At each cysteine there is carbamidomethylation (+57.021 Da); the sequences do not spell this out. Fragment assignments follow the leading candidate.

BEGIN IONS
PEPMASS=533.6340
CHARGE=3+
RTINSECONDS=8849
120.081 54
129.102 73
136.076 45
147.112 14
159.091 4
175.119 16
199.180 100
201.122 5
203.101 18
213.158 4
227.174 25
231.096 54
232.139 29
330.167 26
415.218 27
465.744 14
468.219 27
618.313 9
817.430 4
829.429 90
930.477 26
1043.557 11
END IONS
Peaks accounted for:
175.119,y1
232.139,y2
829.429,y7
415.218,y7(2+)
930.477,y8
465.744,y8(2+)
1043.557,y9
227.174,b2
199.180,a2
203.101,internal TE-CO
213.158,internal VL
231.096,internal TE
330.167,internal TEV
159.091,imm. W
Possible identities:
1. LITEVLTPAWKDGR (90%)
Elemental formula: C73H119N19O21; Calculated monoisotopic mass: 1597.8828 Da; Precursor error: -1.6 ppm; Share of listed intensity explained: 66%; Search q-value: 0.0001; Protein: Methyl-accepting chemotaxis transducer (PP_1488, Q88MT0); Measured neutral mass: 1597.880 Da; Order taken from the database: T3-V5, P8-D12

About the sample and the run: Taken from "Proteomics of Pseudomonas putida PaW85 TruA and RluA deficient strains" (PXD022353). The origin of the sample is Pseudomonas putida KT2440. Sample conditions: strain: PaW85 (KT2440 isogenic); material: whole cells; genotype: rluA deletion; medium: M9 glucose + casamino acids; time: mid-log phase. Enzymatic digestion was performed using trypsin. The mass spectrometer was LTQ Orbitrap XL.